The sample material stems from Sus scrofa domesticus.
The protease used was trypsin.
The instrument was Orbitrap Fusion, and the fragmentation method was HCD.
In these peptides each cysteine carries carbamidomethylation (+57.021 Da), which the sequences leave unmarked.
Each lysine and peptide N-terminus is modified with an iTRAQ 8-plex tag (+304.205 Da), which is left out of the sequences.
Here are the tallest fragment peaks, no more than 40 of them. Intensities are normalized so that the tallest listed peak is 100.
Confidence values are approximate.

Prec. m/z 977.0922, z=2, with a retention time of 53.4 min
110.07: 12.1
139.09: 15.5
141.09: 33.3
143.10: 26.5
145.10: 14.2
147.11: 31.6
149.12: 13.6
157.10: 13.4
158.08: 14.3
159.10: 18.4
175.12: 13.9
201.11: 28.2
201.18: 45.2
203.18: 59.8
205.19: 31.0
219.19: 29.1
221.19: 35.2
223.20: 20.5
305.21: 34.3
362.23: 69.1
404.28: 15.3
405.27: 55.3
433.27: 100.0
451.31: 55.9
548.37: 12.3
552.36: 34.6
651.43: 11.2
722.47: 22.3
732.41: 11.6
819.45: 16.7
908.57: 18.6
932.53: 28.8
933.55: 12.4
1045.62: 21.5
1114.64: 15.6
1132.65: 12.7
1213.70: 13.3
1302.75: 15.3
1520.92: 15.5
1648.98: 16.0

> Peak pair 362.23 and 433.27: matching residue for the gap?
Subtraction gives 71.04, which matches the residue mass of alanine (A) (71.04).

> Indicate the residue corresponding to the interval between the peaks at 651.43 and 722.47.
The residue mass of alanine (A) is 71.04, which matches the gap of 71.04.

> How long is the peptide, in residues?
14 amino acid residues.

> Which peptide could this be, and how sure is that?
  GAPTTSLISVAVTK (0.99)

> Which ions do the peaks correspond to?
mz,ion
362.23,b1
405.27,a2
433.27,b2
451.31,y1
552.36,y2
651.43,y3
722.47,y4
732.41,b5
819.45,b6
908.57,y6
932.53,b7
1045.62,b8
1114.64,b9-18
1132.65,b9
1213.70,b10-18
1302.75,b11
1520.92,y12